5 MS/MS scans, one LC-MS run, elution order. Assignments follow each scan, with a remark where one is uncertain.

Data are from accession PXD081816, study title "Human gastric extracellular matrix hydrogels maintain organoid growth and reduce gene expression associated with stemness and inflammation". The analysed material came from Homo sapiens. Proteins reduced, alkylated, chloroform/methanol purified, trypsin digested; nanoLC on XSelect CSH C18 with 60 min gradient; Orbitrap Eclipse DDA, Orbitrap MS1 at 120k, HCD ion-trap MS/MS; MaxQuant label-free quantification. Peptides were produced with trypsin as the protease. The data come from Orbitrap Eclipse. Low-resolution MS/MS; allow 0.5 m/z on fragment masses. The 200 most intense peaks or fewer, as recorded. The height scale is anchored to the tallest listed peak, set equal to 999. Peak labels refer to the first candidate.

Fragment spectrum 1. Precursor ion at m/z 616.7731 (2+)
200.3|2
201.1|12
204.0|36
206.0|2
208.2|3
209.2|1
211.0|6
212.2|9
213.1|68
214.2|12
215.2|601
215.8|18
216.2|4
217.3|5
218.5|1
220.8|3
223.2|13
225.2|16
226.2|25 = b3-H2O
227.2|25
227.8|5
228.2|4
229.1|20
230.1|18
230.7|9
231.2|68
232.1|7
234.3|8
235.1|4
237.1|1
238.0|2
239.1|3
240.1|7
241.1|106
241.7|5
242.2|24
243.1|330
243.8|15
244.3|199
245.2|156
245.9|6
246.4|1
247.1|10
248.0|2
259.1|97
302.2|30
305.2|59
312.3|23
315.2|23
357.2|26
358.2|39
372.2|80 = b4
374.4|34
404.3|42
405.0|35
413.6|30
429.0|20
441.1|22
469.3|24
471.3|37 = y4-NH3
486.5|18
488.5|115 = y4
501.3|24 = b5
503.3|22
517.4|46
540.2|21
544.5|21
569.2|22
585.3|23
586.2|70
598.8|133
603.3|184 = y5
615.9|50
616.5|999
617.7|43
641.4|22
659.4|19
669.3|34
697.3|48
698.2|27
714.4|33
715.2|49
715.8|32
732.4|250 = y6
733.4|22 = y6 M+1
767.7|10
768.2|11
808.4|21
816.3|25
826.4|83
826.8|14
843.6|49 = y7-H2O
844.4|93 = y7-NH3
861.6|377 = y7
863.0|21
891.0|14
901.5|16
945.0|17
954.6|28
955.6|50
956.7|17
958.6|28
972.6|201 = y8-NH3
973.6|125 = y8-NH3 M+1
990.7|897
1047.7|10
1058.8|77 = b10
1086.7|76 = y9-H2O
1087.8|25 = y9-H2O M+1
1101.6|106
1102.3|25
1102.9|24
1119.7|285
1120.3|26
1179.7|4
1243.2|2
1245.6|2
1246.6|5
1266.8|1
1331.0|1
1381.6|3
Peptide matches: {"GADQEEDEALR": "99%"}

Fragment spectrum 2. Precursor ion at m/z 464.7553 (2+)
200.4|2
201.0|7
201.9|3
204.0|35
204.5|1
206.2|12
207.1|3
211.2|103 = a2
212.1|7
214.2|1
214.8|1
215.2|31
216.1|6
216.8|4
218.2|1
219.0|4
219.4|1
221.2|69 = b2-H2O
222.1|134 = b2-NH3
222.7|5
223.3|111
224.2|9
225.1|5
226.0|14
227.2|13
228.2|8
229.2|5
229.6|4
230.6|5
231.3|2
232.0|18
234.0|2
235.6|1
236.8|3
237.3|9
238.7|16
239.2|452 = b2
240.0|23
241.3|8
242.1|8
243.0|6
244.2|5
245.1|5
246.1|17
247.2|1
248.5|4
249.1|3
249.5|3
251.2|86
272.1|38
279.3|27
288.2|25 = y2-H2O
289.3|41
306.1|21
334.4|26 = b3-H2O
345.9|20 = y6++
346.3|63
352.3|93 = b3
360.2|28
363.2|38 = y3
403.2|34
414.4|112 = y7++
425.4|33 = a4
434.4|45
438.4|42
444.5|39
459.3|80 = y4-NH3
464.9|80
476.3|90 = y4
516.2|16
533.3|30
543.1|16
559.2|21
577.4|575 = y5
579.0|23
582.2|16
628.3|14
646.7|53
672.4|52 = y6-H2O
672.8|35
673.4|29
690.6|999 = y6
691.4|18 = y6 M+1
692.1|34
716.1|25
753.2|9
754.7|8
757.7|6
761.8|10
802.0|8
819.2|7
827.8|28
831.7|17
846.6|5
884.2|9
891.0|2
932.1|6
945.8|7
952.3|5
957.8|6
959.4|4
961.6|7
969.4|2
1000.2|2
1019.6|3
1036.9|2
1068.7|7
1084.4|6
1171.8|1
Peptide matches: {"THLTIGMR": "99%"}

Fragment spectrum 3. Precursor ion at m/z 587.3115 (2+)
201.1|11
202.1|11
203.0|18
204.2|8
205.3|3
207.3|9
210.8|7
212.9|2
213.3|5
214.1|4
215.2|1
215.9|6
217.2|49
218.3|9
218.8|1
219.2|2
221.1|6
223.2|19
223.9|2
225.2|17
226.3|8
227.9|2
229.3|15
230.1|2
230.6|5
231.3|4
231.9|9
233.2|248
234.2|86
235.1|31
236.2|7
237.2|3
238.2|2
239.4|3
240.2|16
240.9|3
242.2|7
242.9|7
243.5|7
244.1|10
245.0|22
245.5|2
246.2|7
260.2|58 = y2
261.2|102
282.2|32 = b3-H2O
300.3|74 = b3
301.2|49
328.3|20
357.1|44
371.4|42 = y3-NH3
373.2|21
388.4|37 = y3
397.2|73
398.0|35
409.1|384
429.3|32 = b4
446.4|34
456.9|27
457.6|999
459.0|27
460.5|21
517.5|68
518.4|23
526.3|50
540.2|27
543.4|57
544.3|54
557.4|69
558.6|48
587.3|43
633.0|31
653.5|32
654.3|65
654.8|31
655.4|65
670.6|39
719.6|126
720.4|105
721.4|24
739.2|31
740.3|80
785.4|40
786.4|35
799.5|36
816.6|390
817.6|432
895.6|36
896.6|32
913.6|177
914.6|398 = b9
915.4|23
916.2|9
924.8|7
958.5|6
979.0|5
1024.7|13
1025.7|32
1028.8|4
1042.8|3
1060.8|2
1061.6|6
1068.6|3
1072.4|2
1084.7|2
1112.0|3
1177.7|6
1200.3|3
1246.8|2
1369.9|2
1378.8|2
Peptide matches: {"GELESAQAQIK": "45%"}

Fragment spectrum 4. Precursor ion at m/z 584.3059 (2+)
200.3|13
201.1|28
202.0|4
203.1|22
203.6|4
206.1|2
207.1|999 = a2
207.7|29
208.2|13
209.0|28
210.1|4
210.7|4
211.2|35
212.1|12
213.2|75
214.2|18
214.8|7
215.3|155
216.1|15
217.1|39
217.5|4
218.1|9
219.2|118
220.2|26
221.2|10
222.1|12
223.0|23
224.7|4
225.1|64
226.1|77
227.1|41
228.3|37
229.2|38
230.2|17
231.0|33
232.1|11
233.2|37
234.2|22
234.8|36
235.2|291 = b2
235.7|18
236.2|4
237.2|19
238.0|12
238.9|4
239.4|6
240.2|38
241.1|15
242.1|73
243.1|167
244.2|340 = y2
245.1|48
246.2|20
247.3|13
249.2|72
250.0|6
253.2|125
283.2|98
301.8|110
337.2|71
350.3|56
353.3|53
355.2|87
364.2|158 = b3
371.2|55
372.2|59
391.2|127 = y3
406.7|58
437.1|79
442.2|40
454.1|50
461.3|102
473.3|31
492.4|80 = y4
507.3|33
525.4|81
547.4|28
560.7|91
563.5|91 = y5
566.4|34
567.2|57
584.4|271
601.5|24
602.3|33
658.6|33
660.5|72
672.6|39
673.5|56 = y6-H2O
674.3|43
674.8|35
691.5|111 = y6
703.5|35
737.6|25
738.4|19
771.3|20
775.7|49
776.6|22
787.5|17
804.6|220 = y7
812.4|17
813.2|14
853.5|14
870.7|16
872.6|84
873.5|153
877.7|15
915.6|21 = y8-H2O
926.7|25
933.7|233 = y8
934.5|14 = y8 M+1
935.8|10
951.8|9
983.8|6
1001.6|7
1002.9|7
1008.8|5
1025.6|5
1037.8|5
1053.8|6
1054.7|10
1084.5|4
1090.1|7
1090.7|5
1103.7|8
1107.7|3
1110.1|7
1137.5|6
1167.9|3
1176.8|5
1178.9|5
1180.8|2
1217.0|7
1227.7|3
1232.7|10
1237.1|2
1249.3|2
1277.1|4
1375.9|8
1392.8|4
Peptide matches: {"SFEIQATFPK": "99%"}

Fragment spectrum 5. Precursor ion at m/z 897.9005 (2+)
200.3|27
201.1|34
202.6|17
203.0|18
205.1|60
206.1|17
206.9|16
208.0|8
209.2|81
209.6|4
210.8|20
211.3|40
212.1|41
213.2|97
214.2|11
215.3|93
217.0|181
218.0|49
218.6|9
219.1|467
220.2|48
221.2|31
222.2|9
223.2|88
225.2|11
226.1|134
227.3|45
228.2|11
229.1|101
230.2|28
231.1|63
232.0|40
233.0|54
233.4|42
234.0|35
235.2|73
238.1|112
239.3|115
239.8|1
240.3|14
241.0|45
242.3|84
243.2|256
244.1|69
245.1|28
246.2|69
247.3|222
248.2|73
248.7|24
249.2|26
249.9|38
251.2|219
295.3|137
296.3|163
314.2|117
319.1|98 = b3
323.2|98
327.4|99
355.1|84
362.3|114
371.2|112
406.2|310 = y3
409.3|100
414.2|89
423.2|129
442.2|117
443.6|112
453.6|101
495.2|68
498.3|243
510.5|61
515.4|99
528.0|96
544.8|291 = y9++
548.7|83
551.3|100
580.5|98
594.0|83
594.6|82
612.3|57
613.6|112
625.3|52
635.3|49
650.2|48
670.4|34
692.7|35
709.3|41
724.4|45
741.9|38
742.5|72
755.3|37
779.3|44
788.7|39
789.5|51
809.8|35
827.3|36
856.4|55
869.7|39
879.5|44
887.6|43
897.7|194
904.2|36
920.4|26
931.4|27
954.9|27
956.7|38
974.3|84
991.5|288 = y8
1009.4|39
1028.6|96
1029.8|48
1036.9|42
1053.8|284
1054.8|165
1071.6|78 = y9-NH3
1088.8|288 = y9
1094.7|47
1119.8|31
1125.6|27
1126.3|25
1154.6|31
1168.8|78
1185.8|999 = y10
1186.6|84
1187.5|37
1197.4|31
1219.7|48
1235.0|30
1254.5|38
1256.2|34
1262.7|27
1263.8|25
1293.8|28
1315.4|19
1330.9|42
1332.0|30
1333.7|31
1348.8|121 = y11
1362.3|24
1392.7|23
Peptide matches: {"GFNQYPPPMLEDAC[Carbamidomethyl]R": "98%"}